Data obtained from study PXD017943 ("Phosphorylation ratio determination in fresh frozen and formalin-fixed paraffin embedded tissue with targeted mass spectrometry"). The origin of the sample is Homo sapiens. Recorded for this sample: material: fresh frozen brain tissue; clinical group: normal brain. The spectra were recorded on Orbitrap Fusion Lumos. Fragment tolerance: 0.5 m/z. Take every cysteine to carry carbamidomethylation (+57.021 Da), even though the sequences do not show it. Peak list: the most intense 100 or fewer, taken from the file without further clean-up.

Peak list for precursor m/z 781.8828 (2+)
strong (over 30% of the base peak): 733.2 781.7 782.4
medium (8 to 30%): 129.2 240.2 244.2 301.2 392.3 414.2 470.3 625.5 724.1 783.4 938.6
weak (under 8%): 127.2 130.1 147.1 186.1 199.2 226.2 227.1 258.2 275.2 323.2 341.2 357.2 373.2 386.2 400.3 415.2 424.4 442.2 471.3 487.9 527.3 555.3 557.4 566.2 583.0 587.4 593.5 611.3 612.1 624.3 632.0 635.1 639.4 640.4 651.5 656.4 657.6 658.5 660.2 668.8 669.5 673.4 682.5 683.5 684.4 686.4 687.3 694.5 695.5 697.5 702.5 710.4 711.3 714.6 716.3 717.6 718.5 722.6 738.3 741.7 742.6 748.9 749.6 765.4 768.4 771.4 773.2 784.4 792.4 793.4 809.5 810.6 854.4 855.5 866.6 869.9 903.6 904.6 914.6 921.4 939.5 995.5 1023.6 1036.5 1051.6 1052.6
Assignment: DKGLLKAGHAES[Phospho]EK, 0.99
Mods: phosphorylation on S12 | Formula: C63H108N19O25P | Precursor error: +0.6 ppm | Bond coverage: 6 of 13 | Neutral mass: 1561.751 Da | Stretches of unproven order: D1-K2, K6-G8, H9-E13
Peak annotations:
m/z 129.2: y1-H2O
m/z 147.1: y1
m/z 226.2: b2-H2O
m/z 244.2: b2
m/z 258.2: y2-H2O
m/z 301.2: b3
m/z 386.2: a4
m/z 392.3: b8++
m/z 414.2: b4
m/z 415.2: b4 isotope
m/z 527.3: b5
m/z 733.2: precursor-H3PO4++
m/z 765.4: b8-H2O
m/z 938.6: y9-H3PO4
m/z 939.5: y9-H3PO4 isotope
m/z 1036.5: y9
m/z 1051.6: y10-H3PO4
m/z 1052.6: y10-H3PO4 isotope